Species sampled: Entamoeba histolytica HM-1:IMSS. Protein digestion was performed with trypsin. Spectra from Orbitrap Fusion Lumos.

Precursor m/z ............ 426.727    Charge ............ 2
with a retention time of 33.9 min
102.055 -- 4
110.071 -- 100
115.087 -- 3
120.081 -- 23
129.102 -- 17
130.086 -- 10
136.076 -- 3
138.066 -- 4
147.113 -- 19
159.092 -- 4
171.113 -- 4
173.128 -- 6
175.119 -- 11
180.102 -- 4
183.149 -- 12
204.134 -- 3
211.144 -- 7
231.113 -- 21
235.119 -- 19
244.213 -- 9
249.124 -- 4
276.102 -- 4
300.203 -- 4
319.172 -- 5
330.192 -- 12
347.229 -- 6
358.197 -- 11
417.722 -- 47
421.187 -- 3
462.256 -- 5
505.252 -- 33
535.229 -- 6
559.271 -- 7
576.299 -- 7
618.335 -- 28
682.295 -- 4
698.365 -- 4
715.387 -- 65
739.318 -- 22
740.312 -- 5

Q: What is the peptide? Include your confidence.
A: HPLWGSR - firm, 99%

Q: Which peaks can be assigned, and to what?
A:
- 175.12: y(1) +R
- 319.17: y(3) +GS
- 505.25: y(4) +W
- 618.34: y(5) +L
- 715.39: y(6) +P
- 358.20: y(6)++
- 235.12: b(2) +HP
- 698.37: y(6)-NH3
- 330.19: b(3)-H2O
- 417.72: precursor-H2O++
- 183.15: internal PL-CO
- 211.14: internal PL
- 110.07: imm. H
- 159.09: imm. W

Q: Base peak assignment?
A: m/z 110.071 corresponds to imm. H, i.e. the immonium ion of histidine.

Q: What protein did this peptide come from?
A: 1,4-alpha-glucan branching enzyme (EHI_106090, C4M384), residues 302 to 308.

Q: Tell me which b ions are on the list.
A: b2.

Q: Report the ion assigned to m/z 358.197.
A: The annotation at m/z 358.197 is y(6)++, which stands for the last 6 residues (PLWGSR), charge 2+.